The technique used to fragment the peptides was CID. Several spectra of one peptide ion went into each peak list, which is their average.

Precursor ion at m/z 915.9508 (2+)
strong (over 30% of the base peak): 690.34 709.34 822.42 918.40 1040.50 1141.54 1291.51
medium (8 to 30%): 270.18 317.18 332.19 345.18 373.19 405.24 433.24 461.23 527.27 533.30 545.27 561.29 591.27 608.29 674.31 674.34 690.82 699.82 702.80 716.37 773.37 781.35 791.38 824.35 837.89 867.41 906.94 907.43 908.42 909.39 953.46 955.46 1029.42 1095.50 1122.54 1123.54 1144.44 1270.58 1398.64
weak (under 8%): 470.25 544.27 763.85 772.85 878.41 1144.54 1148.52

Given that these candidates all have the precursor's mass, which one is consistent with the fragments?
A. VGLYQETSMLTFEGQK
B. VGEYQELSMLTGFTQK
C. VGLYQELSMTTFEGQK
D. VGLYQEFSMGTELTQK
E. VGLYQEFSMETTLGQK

It is A, VGLYQETSMLTFEGQK.

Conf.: firm, 99%
Matched peaks: 270.18 is b3+ | 332.19 is y3+ | 405.24 is a4+ | 433.24 is b4+ | 461.23 is y4+ | 533.30 is a5+ | 544.27 is b5-NH3+ | 561.29 is b5+ | 591.27 is y5-NH3+ | 608.29 is y5+ | 690.34 is b6+ | 690.82 is y12-H2O++ | 699.82 is y12++ | 709.34 is y6+ | 772.85 is y13-NH3++ | 773.37 is b7-H2O+ | 781.35 is y13++ | 791.38 is b7+ | 822.42 is y7+ | 837.89 is y14++ | 878.41 is b8+ | 906.94 is p-H2O++ | 907.43 is p-NH3++ | 953.46 is y8+ | 1040.50 is y9+ | 1122.54 is b10+ | 1123.54 is y10-H2O+ | 1141.54 is y10+ | 1270.58 is y11+ | 1398.64 is y12+